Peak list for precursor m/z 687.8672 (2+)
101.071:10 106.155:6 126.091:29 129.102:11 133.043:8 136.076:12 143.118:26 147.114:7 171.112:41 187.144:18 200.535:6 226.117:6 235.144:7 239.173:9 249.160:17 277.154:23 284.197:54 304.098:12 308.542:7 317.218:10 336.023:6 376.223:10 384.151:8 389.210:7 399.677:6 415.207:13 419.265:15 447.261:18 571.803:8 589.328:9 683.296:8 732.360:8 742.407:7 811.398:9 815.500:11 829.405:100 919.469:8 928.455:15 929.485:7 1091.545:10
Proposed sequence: AVLYVPGNDEK(ac)K (very high, 99%)
PTMs: acetylation on K11 | Molecular formula: C62H99N15O20 | Calculated mass: 1373.7191 Da | Cleavages seen: 8 of 11 | Protein match: Citramalyl-CoA lyase, mitochondrial (Clybl, Q8R4N0) | Position in protein: 45-56 | Organism: Mus musculus | Stretches of unproven order: A1-V2, G7-D9
Ions assigned: 126.091 -> imm(K(ac)-NH3), 129.102 -> y1-H2O, 136.076 -> imm(Y), 143.118 -> a2, 147.114 -> y1, 171.112 -> b2, 249.160 -> LY-CO internal, 277.154 -> LY internal, 284.197 -> b3, 317.218 -> y2, 376.223 -> VLY internal, 384.151 -> PGND internal, 415.207 -> y7 2+, 419.265 -> a4, 447.261 -> b4, 683.296 -> PGNDEK(ac) internal, 732.360 -> y6, 811.398 -> y7-H2O, 829.405 -> y7, 928.455 -> y8, 929.485 -> b9, 1091.545 -> y9

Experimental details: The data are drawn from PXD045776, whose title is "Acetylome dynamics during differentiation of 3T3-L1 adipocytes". Origin (species): Mus musculus. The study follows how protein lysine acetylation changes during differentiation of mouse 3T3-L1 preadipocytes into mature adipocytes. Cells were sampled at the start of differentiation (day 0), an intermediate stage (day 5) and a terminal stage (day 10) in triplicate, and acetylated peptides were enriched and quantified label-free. Sample details: strain: 3T3-L1; material: differentiating adipocyte cells; extract: acetyl-lysine peptide immunoaffinity enrichment. Peptides were produced with trypsin as the protease. Acquisition instrument: Q Exactive HF.